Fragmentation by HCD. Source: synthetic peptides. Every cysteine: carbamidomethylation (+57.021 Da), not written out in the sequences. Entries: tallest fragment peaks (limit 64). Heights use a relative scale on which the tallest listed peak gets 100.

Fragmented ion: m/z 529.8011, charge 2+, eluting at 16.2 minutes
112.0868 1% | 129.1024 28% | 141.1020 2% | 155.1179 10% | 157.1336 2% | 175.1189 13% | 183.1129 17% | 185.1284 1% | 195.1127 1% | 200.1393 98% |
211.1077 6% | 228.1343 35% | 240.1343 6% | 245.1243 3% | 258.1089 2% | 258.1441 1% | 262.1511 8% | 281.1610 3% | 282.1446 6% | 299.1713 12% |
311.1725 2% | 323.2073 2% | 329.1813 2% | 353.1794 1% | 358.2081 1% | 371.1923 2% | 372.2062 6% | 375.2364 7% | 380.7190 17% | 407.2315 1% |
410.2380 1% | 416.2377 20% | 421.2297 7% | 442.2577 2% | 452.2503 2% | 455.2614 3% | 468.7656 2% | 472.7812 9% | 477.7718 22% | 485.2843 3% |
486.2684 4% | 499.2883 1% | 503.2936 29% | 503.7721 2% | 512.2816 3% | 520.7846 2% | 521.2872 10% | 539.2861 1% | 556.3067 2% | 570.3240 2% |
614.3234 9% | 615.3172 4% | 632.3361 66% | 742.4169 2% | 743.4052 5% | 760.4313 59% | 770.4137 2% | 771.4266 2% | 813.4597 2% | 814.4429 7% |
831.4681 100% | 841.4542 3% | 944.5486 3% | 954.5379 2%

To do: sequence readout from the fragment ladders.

A precursor at m/z 529.8011 with charge 2+ means a neutral mass of 1057.588 Da.

The y-ion series, read from the C-terminus, with a start of 19.018 (water plus a proton):
y1 175.1189: +156.1011 = R
y2 262.1511: +87.0322 = S
y3 375.2364: +113.0853 = L/I
y4 503.2936: +128.0572 = Q
y5 632.3361: +129.0425 = E
y6 760.4313: +128.0952 = K
y7 831.4681: +71.0368 = A
y8 944.5486: +113.0805 = L/I
Final y -> MH+: 114.05 = N

Beginning at a proton (1.007), read the b ions from the N-terminus:
b2 228.1343: +227.1270 = a gap consistent with A + R, or L/I + N, or Q + V
b3 299.1713: +71.0370 = A
b5 556.3067: +257.1354 = a gap consistent with A + W, or E + K, or R + T

Match = NLAKEQLSR, mass (calc.) = 1057.588 Da. The ladders do not distinguish L from I.

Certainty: almost certain
Fragment matches: 112.0868: immonium R-NH3, 157.1336: internal-LA-CO, 175.1189: y1, 185.1284: internal-LA, 200.1393: a2, 211.1077: b2-NH3, 228.1343: b2, 240.1343: internal-KE-H2O, 245.1243: y2-NH3, 258.1089: internal-EQ, 258.1441: internal-KE, 262.1511: y2, 281.1610: b3-H2O, 282.1446: b3-NH3, 299.1713: b3, 311.1725: internal-AKE-H2O, 329.1813: internal-AKE, 353.1794: internal-EQL-H2O, 358.2081: y3-NH3, 371.1923: internal-EQL, 372.2062: y6-NH3²⁺, 375.2364: y3, 380.7190: y6²⁺, 407.2315: y7-H2O²⁺, 410.2380: b4-NH3, 416.2377: y7²⁺, 472.7812: y8²⁺, 485.2843: y4-H2O, 486.2684: y4-NH3, 499.2883: internal-KEQL, 503.2936: y4, 521.2872: prec-NH3²⁺, 539.2861: b5-NH3, 556.3067: b5, 614.3234: y5-H2O, 632.3361: y5, 742.4169: y6-H2O, 743.4052: y6-NH3, 760.4313: y6, 813.4597: y7-H2O, 814.4429: y7-NH3, 831.4681: y7, 944.5486: y8